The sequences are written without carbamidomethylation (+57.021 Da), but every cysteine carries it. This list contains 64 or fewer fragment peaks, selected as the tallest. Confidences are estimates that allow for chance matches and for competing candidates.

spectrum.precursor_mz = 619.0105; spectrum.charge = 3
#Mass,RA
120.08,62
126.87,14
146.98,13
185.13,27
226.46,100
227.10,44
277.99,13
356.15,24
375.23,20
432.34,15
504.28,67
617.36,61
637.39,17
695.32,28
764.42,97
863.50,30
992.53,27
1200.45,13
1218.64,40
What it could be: {"LAIPELPEEVFIESLR": 0.99}
Calculated monoisotopic mass: 1854.0139 Da
Error: -2.3 ppm
Explained intensity: 76%
Precursor neutral mass: 1854.010 Da
Fragment ions: y3 375.23 | y4 504.28 | y5 617.36 | y6 764.42 | y10 1218.64 | b2 185.13 | b6 637.39 | b8 863.50 | b9 992.53 | int. PE 227.10 | int. PEE 356.15 | int. PELPEE 695.32 | immonium F 120.08

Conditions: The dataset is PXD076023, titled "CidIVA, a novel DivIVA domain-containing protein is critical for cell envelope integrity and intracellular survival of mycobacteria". Sample conditions: organism: Mycobacterium smegmatis; material: cell lysate immunoprecipitate; treatment: anti-FLAG pull-down; time: 12 h growth. The digest was prepared with trypsin. The instrument was orbitrap, and the fragmentation method was HCD.